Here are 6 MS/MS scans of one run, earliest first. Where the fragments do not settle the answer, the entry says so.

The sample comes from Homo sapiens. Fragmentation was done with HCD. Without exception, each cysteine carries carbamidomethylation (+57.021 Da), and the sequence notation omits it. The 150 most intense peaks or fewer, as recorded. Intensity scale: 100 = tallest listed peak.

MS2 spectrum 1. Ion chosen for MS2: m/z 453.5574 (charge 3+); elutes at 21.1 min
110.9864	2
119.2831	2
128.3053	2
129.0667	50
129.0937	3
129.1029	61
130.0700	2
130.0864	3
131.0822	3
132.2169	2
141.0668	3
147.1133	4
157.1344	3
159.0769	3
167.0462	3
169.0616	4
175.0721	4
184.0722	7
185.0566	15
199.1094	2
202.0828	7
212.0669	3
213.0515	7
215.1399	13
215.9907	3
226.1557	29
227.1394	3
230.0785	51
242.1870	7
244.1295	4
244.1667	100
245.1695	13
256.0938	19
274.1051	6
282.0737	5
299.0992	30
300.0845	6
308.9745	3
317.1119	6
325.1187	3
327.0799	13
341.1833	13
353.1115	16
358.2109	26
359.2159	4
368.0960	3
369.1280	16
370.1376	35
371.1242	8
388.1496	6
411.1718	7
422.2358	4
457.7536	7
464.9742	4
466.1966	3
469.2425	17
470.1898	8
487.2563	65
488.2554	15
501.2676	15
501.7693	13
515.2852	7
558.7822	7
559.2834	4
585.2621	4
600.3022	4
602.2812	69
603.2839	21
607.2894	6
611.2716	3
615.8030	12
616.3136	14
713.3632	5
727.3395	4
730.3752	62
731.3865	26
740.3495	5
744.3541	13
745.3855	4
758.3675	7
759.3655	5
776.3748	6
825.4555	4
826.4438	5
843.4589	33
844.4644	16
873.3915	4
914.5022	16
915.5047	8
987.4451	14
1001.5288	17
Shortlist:
1. GANDSALKDENPK (99%)
Chemical formula: C55H91N17O23; Calculated mass: 1357.6474 Da; Source protein: Isoamyl acetate-hydrolyzing esterase 1 homolog (IAH1, Q2TAA2); Precursor neutral mass: 1357.650 Da
Peak annotations:
244.1667,y2
602.2812,y5
487.2563,y4
730.3752,y6
129.1029,y1-H2O
230.0785,internal ND
129.0667,b2
843.4589,y7
299.0992,internal NDS-H2O
226.1557,y2-H2O
358.2109,y3
603.2839,y5 13C
256.0938,internal DSA-H2O
1001.5288,y9
469.2425,y4-H2O
914.5022,y8
844.4644,y7 13C
488.2554,y4 13C
501.2676,y9 2+
501.7693,y9 2+ 13C
341.1833,y3-NH3
245.1695,y2 13C
615.8030,y11 2+
915.5047,y8 13C
457.7536,y8 2+
558.7822,y10 2+
242.1870,internal LK
202.0828,internal ND-CO
274.1051,internal DSA
388.1496,internal ANDS
607.2894,y11-NH3 2+
317.1119,internal NDS
826.4438,y7-NH3
585.2621,y5-NH3
244.1295,y4 2+
825.4555,y7-H2O
359.2159,y3 13C
559.2834,y10 2+ 13C
147.1133,y1
422.2358,y7 2+
130.0864,y1-NH3
227.1394,y2-NH3
141.0668,internal SA-H2O
131.0822,internal SA-CO
159.0769,internal SA
130.0700,b2 13C

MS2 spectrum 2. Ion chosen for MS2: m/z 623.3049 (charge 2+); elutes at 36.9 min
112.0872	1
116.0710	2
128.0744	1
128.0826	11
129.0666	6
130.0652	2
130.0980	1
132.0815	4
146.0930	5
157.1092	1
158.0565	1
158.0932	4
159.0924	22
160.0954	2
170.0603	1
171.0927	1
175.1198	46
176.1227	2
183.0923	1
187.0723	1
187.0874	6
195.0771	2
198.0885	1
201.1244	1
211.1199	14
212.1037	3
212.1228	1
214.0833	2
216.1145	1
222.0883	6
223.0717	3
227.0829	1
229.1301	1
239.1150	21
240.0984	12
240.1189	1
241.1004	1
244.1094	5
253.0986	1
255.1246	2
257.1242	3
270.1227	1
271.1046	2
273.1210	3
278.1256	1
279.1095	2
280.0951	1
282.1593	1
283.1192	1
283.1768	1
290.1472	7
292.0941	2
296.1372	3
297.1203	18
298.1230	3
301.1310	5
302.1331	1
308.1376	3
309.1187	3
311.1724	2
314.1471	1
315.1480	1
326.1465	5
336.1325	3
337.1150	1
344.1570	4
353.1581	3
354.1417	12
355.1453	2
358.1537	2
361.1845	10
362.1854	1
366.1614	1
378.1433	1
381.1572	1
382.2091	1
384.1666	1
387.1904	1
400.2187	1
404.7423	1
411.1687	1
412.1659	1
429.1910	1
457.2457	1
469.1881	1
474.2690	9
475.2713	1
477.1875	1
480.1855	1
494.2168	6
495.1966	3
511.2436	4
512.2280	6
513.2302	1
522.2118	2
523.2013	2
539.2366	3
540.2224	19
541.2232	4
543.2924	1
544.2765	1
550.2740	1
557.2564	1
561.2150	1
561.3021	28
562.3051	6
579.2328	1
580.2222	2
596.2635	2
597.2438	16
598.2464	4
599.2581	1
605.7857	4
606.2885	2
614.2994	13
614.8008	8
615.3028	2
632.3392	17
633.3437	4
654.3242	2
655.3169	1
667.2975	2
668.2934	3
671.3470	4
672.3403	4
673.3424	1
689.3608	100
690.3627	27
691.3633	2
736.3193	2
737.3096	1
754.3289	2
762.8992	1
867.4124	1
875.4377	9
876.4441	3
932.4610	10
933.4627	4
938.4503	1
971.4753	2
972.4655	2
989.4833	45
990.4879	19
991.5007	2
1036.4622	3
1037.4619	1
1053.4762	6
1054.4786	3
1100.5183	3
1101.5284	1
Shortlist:
1. QQGGWGASLADR (99%)
Chemical formula: C52H80N18O18; Calculated mass: 1244.5898 Da; Source protein: Isoamyl acetate-hydrolyzing esterase 1 homolog (IAH1, Q2TAA2); Precursor neutral mass: 1244.595 Da
Peak annotations:
689.3608,y7
175.1198,y1
989.4833,y10
561.3021,y5
690.3627,y7 13C
159.0924,Imm-W
239.1150,b2-H2O
990.4879,y10 13C
540.2224,b5-NH3
297.1203,b3-NH3
632.3392,y6
597.2438,b6-NH3
614.2994,parent-H2O 2+
354.1417,b4-NH3
240.0984,b2-NH3
361.1845,y3
932.4610,y9
474.2690,y4
875.4377,y8
614.8008,parent-H2O 2+ 13C
290.1472,y2
129.0666,internal GA
1053.4762,b11-H2O
562.3051,y5 13C
301.1310,internal GGW
244.1094,internal GW
671.3470,y7-H2O
158.0932,y1-NH3
672.3403,y7-NH3
633.3437,y6 13C
598.2464,b6-NH3 13C
344.1570,y3-NH3
541.2232,b5-NH3 13C
933.4627,y9 13C
539.2366,b5-H2O
1054.4786,b11-H2O 13C
353.1581,b4-H2O
876.4441,y8 13C
296.1372,b3-H2O
257.1242,b2
1100.5183,y11-NH3
273.1210,y2-NH3
298.1230,b3-NH3 13C
972.4655,y10-NH3
754.3289,b8-H2O
176.1227,y1 13C
596.2635,b6-H2O
971.4753,y10-H2O
160.0954,Imm-W 13C
615.3028,parent-H2O 2+ 13C2
358.1537,internal GGWG
667.2975,b7-H2O
691.3633,y7 13C2
355.1453,b4-NH3 13C
457.2457,y4-NH3
240.1189,b2-H2O 13C
938.4503,b10-H2O
543.2924,y5-H2O
315.1480,internal WGA
241.1004,b2-NH3 13C
475.2713,y4 13C
1101.5284,y11-NH3 13C
429.1910,internal QGGW
867.4124,b9-H2O
673.3424,y7-NH3 13C
216.1145,internal GW-CO
201.1244,internal SL
362.1854,y3 13C
544.2765,y5-NH3
314.1471,b3
112.0872,Imm-R-NH3
302.1331,internal GGW 13C
387.1904,internal SLAD
229.1301,a2
157.1092,y1-H2O
550.2740,y11-H2O 2+
187.0723,internal AD

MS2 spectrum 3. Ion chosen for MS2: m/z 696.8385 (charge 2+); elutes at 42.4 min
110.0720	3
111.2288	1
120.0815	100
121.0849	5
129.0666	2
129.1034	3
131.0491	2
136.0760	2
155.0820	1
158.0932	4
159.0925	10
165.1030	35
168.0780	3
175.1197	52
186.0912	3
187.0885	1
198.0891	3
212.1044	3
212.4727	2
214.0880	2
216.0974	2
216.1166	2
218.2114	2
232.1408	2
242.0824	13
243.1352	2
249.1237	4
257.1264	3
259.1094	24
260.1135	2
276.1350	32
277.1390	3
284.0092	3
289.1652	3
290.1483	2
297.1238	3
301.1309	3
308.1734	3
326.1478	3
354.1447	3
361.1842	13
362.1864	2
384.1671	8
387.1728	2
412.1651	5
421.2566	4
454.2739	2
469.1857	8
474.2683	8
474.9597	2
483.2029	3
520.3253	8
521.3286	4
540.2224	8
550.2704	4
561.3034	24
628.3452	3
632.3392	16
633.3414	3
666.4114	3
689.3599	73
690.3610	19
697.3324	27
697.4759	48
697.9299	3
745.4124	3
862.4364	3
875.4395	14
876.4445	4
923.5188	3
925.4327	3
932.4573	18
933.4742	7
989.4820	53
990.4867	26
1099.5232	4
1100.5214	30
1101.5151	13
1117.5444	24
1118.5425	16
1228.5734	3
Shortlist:
1. FQQGGWGASLADR (99%)
Chemical formula: C61H89N19O19; Calculated mass: 1391.6582 Da; Source protein: Isoamyl acetate-hydrolyzing esterase 1 homolog (IAH1, Q2TAA2); Precursor neutral mass: 1391.662 Da
Peak annotations:
120.0815,Imm-F
689.3599,y7
989.4820,y10
175.1197,y1
276.1350,b2
1100.5214,y11-NH3
990.4867,y10 13C
1117.5444,y11
561.3034,y5
259.1094,b2-NH3
690.3610,y7 13C
932.4573,y9
632.3392,y6
1118.5425,y11 13C
875.4395,y8
1101.5151,y11-NH3 13C
361.1842,y3
159.0925,Imm-W
474.2683,y4
121.0849,Imm-F 13C
1099.5232,y11-H2O
158.0932,y1-NH3
876.4445,y8 13C
550.2704,y11-H2O 2+
1228.5734,y12-NH3
198.0891,internal GAS-H2O
257.1264,internal QQ
633.3414,y6 13C
277.1390,b2 13C
301.1309,internal GGW
290.1483,y2
216.0974,internal GAS
362.1864,y3 13C
260.1135,b2-NH3 13C
129.0666,internal GA

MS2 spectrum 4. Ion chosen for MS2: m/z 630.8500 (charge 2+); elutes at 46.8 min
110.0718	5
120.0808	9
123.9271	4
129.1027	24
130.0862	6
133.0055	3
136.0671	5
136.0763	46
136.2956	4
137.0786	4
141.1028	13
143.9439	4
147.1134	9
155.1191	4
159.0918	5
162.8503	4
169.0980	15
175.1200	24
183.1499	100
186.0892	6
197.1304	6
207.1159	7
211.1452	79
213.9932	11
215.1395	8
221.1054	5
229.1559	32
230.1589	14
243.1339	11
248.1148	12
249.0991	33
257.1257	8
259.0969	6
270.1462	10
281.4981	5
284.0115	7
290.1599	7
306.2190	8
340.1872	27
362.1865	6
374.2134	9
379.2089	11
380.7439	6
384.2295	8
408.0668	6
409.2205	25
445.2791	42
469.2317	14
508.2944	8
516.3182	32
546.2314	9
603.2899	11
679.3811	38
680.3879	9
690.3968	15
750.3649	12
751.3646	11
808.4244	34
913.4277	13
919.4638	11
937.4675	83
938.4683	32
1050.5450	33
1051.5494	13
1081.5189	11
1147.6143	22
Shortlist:
1. IPLEEYAANLK (99%)
Chemical formula: C58H93N13O18; Calculated mass: 1259.6762 Da; Source protein: Isoamyl acetate-hydrolyzing esterase 1 homolog (IAH1, Q2TAA2); Precursor neutral mass: 1259.685 Da
Peak annotations:
183.1499,a2
937.4675,y8
211.1452,b2
136.0763,Imm-Y
445.2791,y4
679.3811,y6
808.4244,y7
1050.5450,y9
516.3182,y5
938.4683,y8 13C
340.1872,internal PLE
129.1027,y1-H2O
1147.6143,y10
469.2317,internal PLEE
1051.5494,y9 13C
919.4638,y8-H2O
243.1339,internal LE
680.3879,y6 13C
147.1134,y1
257.1257,internal AAN
215.1395,internal LE-CO
306.2190,b3-H2O
186.0892,internal AN
130.0862,y1-NH3
137.0786,Imm-Y 13C

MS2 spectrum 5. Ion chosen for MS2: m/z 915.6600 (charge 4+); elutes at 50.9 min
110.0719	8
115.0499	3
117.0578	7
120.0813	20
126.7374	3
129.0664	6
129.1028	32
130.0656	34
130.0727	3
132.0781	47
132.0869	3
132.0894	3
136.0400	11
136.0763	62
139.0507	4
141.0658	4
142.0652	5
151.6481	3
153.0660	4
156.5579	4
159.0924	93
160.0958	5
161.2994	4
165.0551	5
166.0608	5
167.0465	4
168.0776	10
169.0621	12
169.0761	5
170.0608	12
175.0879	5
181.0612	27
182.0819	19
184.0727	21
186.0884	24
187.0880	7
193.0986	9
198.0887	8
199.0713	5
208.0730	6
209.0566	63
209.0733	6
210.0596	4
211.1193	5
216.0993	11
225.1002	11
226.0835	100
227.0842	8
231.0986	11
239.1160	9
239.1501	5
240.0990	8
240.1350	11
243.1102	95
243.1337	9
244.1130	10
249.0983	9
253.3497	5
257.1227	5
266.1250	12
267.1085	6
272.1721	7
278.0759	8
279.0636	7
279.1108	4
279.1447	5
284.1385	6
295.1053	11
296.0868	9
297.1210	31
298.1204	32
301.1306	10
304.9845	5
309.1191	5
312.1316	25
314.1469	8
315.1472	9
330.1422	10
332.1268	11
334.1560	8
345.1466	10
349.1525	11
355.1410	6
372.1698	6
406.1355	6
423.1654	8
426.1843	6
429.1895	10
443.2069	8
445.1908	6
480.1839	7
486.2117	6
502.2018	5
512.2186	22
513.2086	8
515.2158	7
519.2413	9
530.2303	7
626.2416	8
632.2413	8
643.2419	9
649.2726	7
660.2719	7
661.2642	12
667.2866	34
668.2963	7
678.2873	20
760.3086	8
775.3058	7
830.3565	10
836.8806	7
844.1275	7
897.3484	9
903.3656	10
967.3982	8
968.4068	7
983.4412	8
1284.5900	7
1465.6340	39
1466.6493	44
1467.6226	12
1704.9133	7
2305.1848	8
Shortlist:
1. NQSQGYNQWQQGQFWGQKPWSQHYHQGYY picked at isotope +1 (50%)
2. NQSQGYNQWQQGQFWGQ[Deamidated]KPWSQHYHQGYY (30%)
Precursor neutral mass: 3658.611 Da (M+1 peak)
Peak annotations for the first candidate:
226.0835,b2-NH3
243.1102,b2
159.0924,Imm-W
136.0763,Imm-Y
1466.6493,y11 13C
1465.6340,y11
667.2866,y5
312.1316,b3-H2O
186.0884,internal QG
512.2186,y4-H2O
120.0813,Imm-F
678.2873,b6
182.0819,y1
266.1250,internal QH
661.2642,b6-NH3
349.1525,internal QGY
216.0993,internal QS
225.1002,b2-H2O
903.3656,b8-NH3
330.1422,b3
429.1895,internal NQW
830.3565,y6
244.1130,b2 13C
301.1306,internal HY
345.1466,y2
519.2413,internal GQFW
315.1472,internal QW
334.1560,internal FW
443.2069,internal QWQ
198.0887,internal QS-H2O
314.1469,internal QQG
227.0842,b2-NH3 13C
110.0719,Imm-H
530.2303,y4
775.3058,b7-NH3
660.2719,b6-H2O
284.1385,internal PW
486.2117,internal YHQG
372.1698,internal WGQ
160.0958,Imm-W 13C

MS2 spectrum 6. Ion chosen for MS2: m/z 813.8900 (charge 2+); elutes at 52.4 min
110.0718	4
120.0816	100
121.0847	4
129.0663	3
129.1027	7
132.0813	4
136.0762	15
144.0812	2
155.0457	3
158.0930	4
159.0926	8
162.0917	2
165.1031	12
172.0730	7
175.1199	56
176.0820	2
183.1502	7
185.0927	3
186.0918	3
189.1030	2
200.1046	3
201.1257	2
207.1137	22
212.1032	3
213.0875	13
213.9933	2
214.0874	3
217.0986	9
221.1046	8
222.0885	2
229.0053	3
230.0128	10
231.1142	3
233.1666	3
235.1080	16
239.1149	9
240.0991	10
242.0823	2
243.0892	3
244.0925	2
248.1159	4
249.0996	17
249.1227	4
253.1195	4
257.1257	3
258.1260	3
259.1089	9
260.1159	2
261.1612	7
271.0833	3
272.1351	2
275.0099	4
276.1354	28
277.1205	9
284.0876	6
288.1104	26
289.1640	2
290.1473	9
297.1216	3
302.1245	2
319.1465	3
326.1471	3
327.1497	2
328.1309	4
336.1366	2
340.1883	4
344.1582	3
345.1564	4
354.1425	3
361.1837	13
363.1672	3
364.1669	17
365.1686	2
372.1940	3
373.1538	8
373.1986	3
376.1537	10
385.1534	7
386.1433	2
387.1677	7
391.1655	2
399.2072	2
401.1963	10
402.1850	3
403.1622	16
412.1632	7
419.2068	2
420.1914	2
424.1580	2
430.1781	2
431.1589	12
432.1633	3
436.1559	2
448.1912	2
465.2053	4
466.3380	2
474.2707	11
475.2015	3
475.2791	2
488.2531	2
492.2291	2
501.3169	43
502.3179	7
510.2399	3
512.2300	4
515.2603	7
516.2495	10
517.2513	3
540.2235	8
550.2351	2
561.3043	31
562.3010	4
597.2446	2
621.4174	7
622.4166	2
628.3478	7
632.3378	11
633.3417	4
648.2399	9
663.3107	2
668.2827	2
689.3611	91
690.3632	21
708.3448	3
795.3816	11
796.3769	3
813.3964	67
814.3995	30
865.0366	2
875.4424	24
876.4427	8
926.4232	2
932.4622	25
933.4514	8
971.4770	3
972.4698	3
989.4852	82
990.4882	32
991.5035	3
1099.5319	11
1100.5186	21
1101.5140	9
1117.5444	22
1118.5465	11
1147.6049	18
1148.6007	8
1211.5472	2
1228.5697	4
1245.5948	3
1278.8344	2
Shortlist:
1. FSFQQGGWGASLADR (99%)
Chemical formula: C73H103N21O22; Calculated mass: 1625.7587 Da; Source protein: Isoamyl acetate-hydrolyzing esterase 1 homolog (IAH1, Q2TAA2); Precursor neutral mass: 1625.765 Da
Peak annotations:
120.0816,Imm-F
689.3611,y7
989.4852,y10
175.1199,y1
990.4882,y10 13C
561.3043,y5
276.1354,internal FQ
932.4622,y9
875.4424,y8
1117.5444,y11
207.1137,a2
1100.5186,y11-NH3
690.3632,y7 13C
364.1669,b3-H2O
235.1080,b2
361.1837,y3
1099.5319,y11-H2O
1118.5465,y11 13C
474.2707,y4
632.3378,y6
217.0986,b2-H2O
1101.5140,y11-NH3 13C
290.1473,y2
159.0926,Imm-W
876.4427,y8 13C
121.0847,Imm-F 13C
345.1564,internal SFQ-H2O
633.3417,y6 13C
1228.5697,y12-NH3
158.0930,y1-NH3
971.4770,y10-H2O
257.1257,internal QQ
129.0663,internal GA
344.1582,y3-NH3
1245.5948,y12
510.2399,b4
363.1672,internal SFQ
492.2291,b4-H2O
365.1686,b3-H2O 13C
201.1257,internal SL
272.1351,y2-H2O